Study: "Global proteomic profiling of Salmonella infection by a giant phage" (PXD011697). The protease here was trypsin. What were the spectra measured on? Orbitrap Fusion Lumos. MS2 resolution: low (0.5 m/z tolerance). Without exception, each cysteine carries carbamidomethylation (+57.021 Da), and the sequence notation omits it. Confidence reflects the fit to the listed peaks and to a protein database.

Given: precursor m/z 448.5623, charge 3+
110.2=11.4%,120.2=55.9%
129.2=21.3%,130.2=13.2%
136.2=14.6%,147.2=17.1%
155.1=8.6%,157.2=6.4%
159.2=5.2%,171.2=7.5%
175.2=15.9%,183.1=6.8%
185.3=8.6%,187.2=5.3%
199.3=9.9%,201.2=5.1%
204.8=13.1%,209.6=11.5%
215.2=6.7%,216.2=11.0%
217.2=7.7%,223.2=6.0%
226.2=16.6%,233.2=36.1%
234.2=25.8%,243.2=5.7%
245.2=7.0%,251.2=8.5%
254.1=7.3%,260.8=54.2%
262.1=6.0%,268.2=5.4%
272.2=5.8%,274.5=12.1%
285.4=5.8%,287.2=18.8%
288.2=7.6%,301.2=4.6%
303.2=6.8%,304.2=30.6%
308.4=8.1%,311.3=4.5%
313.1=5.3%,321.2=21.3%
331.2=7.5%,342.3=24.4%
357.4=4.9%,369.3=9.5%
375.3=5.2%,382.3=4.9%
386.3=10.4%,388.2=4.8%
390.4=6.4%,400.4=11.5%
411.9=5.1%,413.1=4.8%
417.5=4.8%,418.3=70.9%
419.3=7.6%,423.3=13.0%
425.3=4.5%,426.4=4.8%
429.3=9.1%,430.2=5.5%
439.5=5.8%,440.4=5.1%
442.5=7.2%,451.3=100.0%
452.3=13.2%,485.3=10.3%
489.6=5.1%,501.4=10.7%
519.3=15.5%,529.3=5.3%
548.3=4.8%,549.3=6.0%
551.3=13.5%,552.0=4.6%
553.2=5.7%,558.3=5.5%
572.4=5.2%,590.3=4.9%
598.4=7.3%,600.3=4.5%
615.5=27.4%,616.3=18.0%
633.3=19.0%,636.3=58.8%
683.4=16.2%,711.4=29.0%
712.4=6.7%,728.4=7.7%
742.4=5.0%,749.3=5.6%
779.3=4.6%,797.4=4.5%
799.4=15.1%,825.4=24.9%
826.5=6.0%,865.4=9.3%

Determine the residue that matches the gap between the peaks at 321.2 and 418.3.
The two peaks differ by 97.1; this matches proline (P), residue mass 97.1.

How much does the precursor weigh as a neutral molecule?
The value is 1342.665 Da, the product of (m/z − 1.00728) and 3.

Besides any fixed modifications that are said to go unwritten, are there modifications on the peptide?
No, nothing to report.

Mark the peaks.
120.2 = immonium F; 136.2 = immonium Y; 147.2 = y1; 216.2 = y2-H2O; 226.2 = b3(2+); 234.2 = y2; 287.2 = b2-NH3; 303.2 = y3-H2O; 304.2 = b2; 308.4 = y6-H2O(2+); 321.2 = y3; 418.3 = y4; 419.3 = y4 M+1; 423.3 = a3; 451.3 = b3; 452.3 = b3 M+1; 519.3 = y5; 548.3 = b4; 633.3 = y6; 711.4 = b5; 712.4 = b5 M+1; 825.4 = b6; 826.5 = b6 M+1

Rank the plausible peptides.
FRFPYNTPSSK (prob. 0.98)

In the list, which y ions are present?
y1, y2, y3, y4, y5 and y6.

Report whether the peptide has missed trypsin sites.
1 (after R2).

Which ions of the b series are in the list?
b2, b3, b4, b5 and b6.

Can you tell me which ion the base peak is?
m/z 451.3 is labelled b3, which refers to the first 3 residues (FRF), charge 1+.